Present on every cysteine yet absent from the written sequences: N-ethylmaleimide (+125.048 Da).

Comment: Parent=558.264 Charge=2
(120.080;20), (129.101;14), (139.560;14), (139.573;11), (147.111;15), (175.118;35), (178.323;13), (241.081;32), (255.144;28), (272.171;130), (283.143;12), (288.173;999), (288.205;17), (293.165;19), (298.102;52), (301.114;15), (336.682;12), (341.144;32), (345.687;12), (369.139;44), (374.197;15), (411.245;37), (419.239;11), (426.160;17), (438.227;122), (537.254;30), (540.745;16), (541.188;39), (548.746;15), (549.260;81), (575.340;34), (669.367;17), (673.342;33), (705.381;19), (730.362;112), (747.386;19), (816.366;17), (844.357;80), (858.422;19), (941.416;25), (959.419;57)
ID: [Glu->pyro-Glu]-EEGAGDFRPR
Probability: 75%
Precursor neutral mass: 1114.513 Da
Assigned peaks: [(120.080, "imm(F)"), (175.118, "y1"), (241.081, "b2"), (255.144, "y2-NH3"), (272.171, "y2"), (298.102, "b3"), (301.114, "int GAGD"), (336.682, "y5-H2O 2+"), (341.144, "a4"), (345.687, "y5 2+"), (369.139, "b4"), (374.197, "y6 2+"), (411.245, "y3-NH3"), (426.160, "b5"), (438.227, "y8 2+"), (541.188, "b6"), (549.260, "precursor-H2O 2+"), (575.340, "y4"), (673.342, "y5-NH3"), (730.362, "y6-NH3"), (747.386, "y6"), (816.366, "a8"), (844.357, "b8"), (858.422, "y8-NH3"), (941.416, "b9")]

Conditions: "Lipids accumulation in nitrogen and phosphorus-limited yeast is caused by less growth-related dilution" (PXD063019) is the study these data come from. Species listed for the study: Yarrowia lipolytica and Rhodotorula toruloides. Experimental condition: strain: IFO0880; material: cells; method: label-free data-dependent acquisition, Orbitrap Fusion Lumos. The proteins were cleaved with trypsin. Fragmentation = HCD.